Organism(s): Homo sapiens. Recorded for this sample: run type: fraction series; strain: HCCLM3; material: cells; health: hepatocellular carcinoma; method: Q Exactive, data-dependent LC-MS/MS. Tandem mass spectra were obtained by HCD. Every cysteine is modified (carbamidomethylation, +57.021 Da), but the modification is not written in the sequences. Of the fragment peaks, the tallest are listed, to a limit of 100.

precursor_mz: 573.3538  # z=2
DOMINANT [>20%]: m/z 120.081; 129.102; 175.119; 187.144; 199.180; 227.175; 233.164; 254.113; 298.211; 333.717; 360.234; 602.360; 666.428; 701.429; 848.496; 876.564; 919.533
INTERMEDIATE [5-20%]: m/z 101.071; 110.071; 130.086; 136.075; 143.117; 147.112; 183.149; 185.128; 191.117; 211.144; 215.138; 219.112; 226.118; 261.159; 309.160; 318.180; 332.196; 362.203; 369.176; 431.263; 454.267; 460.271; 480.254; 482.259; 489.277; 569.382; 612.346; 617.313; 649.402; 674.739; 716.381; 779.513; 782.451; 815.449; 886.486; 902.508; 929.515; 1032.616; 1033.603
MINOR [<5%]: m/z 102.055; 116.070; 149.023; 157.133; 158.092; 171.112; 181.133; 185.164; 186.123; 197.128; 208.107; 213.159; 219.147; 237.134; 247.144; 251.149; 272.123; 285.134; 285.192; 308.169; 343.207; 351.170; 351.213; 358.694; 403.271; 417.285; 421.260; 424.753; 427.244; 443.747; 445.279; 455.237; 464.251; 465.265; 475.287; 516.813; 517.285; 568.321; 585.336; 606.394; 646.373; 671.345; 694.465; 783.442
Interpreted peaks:
y1: 175.119
y3: 360.234
y4: 489.277
y5: 602.360
y6: 701.429
y7: 848.496
y7^2+: 424.753
y8: 919.533
y8^2+: 460.271
y9: 1032.616
y9^2+: 516.813
b2: 227.175
b3: 298.211
b4: 445.279
y1-NH3: 158.092
y3-NH3: 343.207
y5-NH3: 585.336
y8-NH3: 902.508
a2: 199.180
a4: 417.285
int. IA-CO: 157.133
int. IA: 185.128
int. VL-CO: 185.164
int. GK: 186.123
int. AF-CO: 191.117
int. VL: 213.159
int. AF: 219.112
int. FV-CO: 219.147
int. FV: 247.144
int. AFV: 318.180
E immonium: 102.055
F immonium: 120.081
Peptide call: IIAFVLEGKR
Estimated confidence: almost certain
Monoisotopic mass: 1144.6968 Da; Precursor error: -3.3 ppm; Bond coverage: 8 of 9; Source protein: Trans-Golgi network integral membrane protein 2 (TGOLN2, O43493); Protein positions: 409-418; Order not fixed by the main ion series: G8-K9
Likely also present: LFAVVHFASR, charge 2, m/z 573.82; its peaks: b2 261.159, b3 332.196, b4 431.263, y4 480.254, y5 617.313, y6 716.381, y7 815.449, y8 886.486